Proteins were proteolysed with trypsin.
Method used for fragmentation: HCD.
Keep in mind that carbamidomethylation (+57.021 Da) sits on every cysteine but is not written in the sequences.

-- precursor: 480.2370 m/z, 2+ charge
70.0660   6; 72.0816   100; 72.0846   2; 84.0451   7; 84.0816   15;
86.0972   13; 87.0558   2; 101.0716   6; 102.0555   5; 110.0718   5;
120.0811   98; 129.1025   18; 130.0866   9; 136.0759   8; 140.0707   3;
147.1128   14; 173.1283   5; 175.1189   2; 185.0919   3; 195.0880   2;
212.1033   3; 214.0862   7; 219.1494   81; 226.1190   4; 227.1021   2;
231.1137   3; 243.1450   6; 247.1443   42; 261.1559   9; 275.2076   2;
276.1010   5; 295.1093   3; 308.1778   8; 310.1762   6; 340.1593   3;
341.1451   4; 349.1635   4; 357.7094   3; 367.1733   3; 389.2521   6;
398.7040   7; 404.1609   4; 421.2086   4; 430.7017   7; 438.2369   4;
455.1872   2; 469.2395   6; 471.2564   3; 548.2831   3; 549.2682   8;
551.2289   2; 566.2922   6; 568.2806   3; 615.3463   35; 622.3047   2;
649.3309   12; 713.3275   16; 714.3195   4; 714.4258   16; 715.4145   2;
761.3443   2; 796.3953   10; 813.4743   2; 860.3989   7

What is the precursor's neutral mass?
958.459 Da, from (m/z − 1.00728) × 2.

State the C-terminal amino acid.
That is lysine (K).

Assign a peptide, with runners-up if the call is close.
  VFM[Oxidation]QQYK, probability 0.99

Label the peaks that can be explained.
147.1128 y1 | 310.1762 y2 | 438.2369 y3 | 566.2922 y4 | 713.3275 y5 | 860.3989 y6 | 430.7017 y6 2+ | 247.1443 b2 | 129.1025 y1-H2O | 130.0866 y1-NH3 | 421.2086 y3-NH3 | 548.2831 y4-H2O | 549.2682 y4-NH3 | 649.3309 y5-CH4SO | 796.3953 y6-CH4SO | 398.7040 y6-CH4SO 2+ | 219.1494 a2 | 276.1010 int(M[Oxidation]Q) | 295.1093 int(FM[Oxidation]) | 404.1609 int(M[Oxidation]QQ) | 551.2289 int(FM[Oxidation]QQ) | 72.0816 immonium V | 84.0451 immonium Q-NH3 | 84.0816 immonium K-NH3 | 101.0716 immonium Q | 120.0811 immonium F | 136.0759 immonium Y

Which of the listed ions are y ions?
y1, y2, y3, y4, y5 and y6.

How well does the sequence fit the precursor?
The calculated value is m/z 480.2364, and the resulting error is +1.3 ppm.

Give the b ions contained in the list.
b2.

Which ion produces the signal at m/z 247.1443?
mz=247.1443; ion=b2; description=the first 2 residues (VF), charge 1+